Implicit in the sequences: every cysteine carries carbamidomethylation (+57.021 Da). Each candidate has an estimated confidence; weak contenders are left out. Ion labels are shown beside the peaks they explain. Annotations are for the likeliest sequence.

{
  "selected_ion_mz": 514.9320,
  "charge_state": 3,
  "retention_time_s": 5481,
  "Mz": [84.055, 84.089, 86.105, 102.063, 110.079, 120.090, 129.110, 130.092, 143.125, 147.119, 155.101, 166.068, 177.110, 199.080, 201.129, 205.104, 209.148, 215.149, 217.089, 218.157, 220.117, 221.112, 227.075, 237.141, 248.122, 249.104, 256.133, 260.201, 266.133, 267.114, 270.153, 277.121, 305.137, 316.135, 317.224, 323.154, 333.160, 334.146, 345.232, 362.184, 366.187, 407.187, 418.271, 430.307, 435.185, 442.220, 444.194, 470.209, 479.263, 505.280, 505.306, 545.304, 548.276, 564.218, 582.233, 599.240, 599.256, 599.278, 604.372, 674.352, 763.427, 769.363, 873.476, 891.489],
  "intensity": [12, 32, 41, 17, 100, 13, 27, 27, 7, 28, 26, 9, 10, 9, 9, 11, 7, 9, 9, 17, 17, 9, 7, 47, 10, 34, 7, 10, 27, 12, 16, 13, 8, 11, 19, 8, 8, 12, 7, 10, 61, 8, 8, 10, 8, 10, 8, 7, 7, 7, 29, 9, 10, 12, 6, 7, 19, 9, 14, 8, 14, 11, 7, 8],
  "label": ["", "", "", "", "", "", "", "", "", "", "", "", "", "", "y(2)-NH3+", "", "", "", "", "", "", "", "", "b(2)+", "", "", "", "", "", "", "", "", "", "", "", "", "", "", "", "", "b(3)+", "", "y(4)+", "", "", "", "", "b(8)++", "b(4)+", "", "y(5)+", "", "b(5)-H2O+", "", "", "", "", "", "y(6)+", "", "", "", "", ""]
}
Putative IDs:
1) VHELSEDEVSSIAK	0.90
Precursor error: +10.9 ppm
Intensity explained: 19%
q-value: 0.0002
Protein match: Small ribosomal subunit protein uS13 (rpsM, P56020)
Location: 45-58
Species: Helicobacter pylori
Measured neutral mass: 1541.774 Da

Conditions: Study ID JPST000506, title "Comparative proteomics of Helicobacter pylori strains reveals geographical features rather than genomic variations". Cleaved with trypsin.